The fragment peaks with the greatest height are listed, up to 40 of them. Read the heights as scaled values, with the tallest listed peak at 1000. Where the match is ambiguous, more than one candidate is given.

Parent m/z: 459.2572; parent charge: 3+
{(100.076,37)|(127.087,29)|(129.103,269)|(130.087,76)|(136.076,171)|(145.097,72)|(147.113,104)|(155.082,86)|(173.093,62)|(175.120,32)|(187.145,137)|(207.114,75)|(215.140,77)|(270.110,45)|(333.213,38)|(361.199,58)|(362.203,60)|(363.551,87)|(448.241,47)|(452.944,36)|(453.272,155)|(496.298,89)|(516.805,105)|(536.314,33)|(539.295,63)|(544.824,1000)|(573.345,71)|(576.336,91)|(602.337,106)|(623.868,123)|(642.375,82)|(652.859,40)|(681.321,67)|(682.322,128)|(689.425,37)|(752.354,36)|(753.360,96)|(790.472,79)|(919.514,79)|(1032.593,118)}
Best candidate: ATDPGIVFRPFR (prob. 90%)
Modified residues: none
Theoretical neutral mass: 1374.7408 Da
Share of listed intensity explained: 39%
Bonds covered: 5 of 11
Precursor neutral mass: 1374.750 Da
Ions assigned:
* 145.097 = a2
* 155.082 = b2-H2O
* 173.093 = b2
* 175.120 = y1
* 270.110 = b3-H2O
* 363.551 = y9^3
* 496.298 = y8^2
* 536.314 = y9-NH3^2
* 544.824 = y9^2
* 602.337 = y10^2
* 652.859 = y11^2
Probably co-isolated: KTILETLKDSVK (3+), giving y1 147.113, y3 333.213, y4 448.241, y5 576.336, y6 689.425, y7 790.472, y8 919.514, y9 1032.593

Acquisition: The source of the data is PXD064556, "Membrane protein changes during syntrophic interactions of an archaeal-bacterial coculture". The study's record names Nitratidesulfovibrio vulgaris str. Hildenborough and Methanococcus maripaludis S2. Sample conditions: material: whole cells; medium: CCMA medium, anaerobic, 37 °C; time: stationary phase. Digestion was done with trypsin. Data were collected with HCD fragmentation on Orbitrap Exploris 480.